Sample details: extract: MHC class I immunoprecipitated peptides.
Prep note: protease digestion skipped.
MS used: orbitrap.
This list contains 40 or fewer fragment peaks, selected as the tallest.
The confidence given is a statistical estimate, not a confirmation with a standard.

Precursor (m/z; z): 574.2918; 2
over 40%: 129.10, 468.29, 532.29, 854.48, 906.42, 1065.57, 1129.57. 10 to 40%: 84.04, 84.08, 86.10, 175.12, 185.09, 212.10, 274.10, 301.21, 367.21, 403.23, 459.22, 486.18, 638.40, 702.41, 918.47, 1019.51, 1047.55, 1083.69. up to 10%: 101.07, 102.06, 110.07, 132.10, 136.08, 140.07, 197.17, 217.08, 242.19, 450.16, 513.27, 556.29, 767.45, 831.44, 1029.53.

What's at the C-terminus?
Arginine [R].

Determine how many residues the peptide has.
Peptide length = 10 residues.

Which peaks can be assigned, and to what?
y1+ (175.12), y4+ (532.29), y7+ (831.44), y8+ (918.47), y9+ (1019.51), y4-CH4SO+ (468.29), y6-CH4SO+ (638.40), y8-CH4SO+ (854.48), b2-H2O+ (212.10), b5-NH3+ (486.18), a1+ (101.07), int SEG (274.10), E-H2O immonium (84.04), L/I immonium (86.10), E immonium (102.06)

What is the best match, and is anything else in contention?
QTSEGIPIM[Oxidation]R [0.99]

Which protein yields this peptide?
CD109 antigen (CD109, Q6YHK3), residues 1157 to 1166.

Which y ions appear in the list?
y1, y4, y7, y8 and y9.

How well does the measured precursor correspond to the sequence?
The calculated m/z equals 574.2924; accordingly, the error equals -1.1 ppm.